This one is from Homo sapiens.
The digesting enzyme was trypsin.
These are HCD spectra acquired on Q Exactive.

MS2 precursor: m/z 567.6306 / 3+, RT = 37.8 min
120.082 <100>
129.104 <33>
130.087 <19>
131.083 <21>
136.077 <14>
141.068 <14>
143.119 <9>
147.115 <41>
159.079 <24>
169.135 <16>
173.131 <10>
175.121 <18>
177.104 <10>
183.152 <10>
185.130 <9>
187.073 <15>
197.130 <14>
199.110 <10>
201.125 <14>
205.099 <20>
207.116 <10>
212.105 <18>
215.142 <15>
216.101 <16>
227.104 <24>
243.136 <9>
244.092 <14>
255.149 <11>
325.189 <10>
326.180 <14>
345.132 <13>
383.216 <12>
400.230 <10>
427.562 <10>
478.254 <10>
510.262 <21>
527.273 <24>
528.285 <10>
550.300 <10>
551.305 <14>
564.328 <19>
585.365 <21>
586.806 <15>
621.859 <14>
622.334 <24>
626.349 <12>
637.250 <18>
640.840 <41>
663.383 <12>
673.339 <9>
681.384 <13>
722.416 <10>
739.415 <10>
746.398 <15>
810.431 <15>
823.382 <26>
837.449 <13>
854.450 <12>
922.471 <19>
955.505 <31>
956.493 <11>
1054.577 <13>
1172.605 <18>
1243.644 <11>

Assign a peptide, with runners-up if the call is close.
TGGEIASTFDHPELVK
Certainty: almost certain
Competing matches: none close

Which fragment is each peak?
immonium F 120.082
y(1) 147.115
y(1)-18 129.104
y(11)^2 622.334
b(2) 159.079
y(5) 585.365
a(2) 131.083
y(1)-17 130.087
y(10) 1172.605
b(3) 216.101
y(10)^2 586.806
b(2)-18 141.068
y(7) 837.449
y(11) 1243.644
y(6) 722.416

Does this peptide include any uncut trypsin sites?
No site was missed.